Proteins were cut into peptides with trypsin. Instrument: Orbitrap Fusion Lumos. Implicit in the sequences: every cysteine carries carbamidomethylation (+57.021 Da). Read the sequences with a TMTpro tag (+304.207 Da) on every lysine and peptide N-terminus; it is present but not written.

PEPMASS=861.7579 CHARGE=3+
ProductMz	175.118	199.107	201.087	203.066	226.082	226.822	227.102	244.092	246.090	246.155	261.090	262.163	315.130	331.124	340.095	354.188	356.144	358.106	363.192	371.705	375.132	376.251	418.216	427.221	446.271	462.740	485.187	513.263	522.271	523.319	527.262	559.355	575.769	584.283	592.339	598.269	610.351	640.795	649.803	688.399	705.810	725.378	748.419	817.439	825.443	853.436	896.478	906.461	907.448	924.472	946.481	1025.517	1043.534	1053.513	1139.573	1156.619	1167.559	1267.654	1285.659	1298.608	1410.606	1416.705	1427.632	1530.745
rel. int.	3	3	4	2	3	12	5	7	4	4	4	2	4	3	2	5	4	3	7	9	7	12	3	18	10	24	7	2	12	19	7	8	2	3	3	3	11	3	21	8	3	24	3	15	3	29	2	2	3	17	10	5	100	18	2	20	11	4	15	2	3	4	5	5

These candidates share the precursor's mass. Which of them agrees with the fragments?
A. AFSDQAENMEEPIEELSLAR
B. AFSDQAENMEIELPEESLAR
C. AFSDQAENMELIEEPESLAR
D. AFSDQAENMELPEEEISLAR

Select D (AFSDQAENMELPEEEISLAR). How many b and y ions match? 20 for A, 19 for B, 19 for C and 23 for D.

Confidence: very strong
Peaks accounted for: {"y1": 175.12, "int. PE-CO": 199.11, "int. AE": 201.09, "int. SD": 203.07, "int. PE": 227.10, "int. DQ": 244.09, "int. NM": 246.09, "y2": 246.16, "int. ME": 261.09, "int. DQA": 315.13, "int. SDQ": 331.12, "int. PEE": 356.14, "int. ENM": 375.13, "b1": 376.25, "y4": 446.27, "int. PEEE": 485.19, "y9-H2O 2+": 513.26, "y9 2+": 522.27, "b2": 523.32, "y5": 559.36, "b3-H2O": 592.34, "int. PEEEI": 598.27, "b3": 610.35, "y6": 688.40, "b4": 725.38, "y7": 817.44, "a5": 825.44, "b5": 853.44, "a6": 896.48, "b6-H2O": 906.46, "b6-NH3": 907.45, "b6": 924.47, "y8": 946.48, "y9-H2O": 1025.52, "y9": 1043.53, "b7": 1053.51, "y10": 1156.62, "b8": 1167.56, "y11-H2O": 1267.65, "y11": 1285.66, "b9": 1298.61, "b10-NH3": 1410.61, "y12": 1416.71, "b10": 1427.63, "y13": 1530.75}